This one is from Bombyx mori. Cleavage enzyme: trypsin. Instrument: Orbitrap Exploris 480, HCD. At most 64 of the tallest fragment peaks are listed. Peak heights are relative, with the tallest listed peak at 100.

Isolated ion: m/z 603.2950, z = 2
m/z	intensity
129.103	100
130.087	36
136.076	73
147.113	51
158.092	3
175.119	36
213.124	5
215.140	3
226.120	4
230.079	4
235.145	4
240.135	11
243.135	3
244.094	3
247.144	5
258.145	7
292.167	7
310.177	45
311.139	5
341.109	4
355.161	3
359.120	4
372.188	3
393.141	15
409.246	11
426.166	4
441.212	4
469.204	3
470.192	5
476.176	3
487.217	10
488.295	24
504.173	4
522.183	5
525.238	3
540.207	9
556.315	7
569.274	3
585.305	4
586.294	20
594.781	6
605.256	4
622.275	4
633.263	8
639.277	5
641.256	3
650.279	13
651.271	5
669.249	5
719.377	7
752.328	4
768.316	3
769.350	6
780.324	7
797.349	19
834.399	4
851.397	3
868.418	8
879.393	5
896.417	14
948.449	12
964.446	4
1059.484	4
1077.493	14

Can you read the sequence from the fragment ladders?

The precursor is at m/z 603.2950, its charge is 2+, and its neutral mass is 1204.575 Da.

y series (read from the C-terminus; start 19.018, water plus a proton):
y1 147.113: +128.095 = K
y2 310.177: +163.064 = Y
y3 409.246: +99.069 = V
y4 556.315: +147.069 = F
y5 719.377: +163.062 = Y
y6 834.399: +115.022 = D
y7 948.449: +114.050 = N
y8 1077.493: +129.044 = E
Last y ion to whole peptide (MH+): 128.09 = K

The b series is read from the N-terminus and starts from a proton (1.007):
b2 258.145: +257.138 = a gap that may be E + K, or R + T (this step gives no order)
b3 372.188: +114.043 = N
b4 487.217: +115.029 = D
b5 650.279: +163.062 = Y
b6 797.349: +147.070 = F
b7 896.417: +99.068 = V
b8 1059.484: +163.067 = Y
What is left from the last b ion to MH+ less water: 128.09 = K

The spectrum matches KENDYFVYK, whose calculated mass is 1204.576 Da.

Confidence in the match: very high
Marked peaks: 147.113 y1+; 310.177 y2+; 409.246 y3+; 556.315 y4+; 719.377 y5+; 834.399 y6+; 948.449 y7+; 1077.493 y8+; 258.145 b2+; 372.188 b3+; 487.217 b4+; 650.279 b5+; 797.349 b6+; 896.417 b7+; 1059.484 b8+; 129.103 y1-H2O+; 130.087 y1-NH3+; 292.167 y2-H2O+; 240.135 b2-H2O+; 355.161 b3-NH3+; 469.204 b4-H2O+; 470.192 b4-NH3+; 780.324 b6-NH3+; 879.393 b7-NH3+; 769.350 a6+; 868.418 a7+; 594.781 precursor-NH3++; 230.079 internal ND; 244.094 internal EN; 247.144 internal FV; 311.139 internal YF; 341.109 internal END-H2O; 359.120 internal END; 393.141 internal NDY; 426.166 internal DYF; 522.183 internal ENDY; 525.238 internal DYFV; 540.207 internal NDYF; 136.076 immonium Y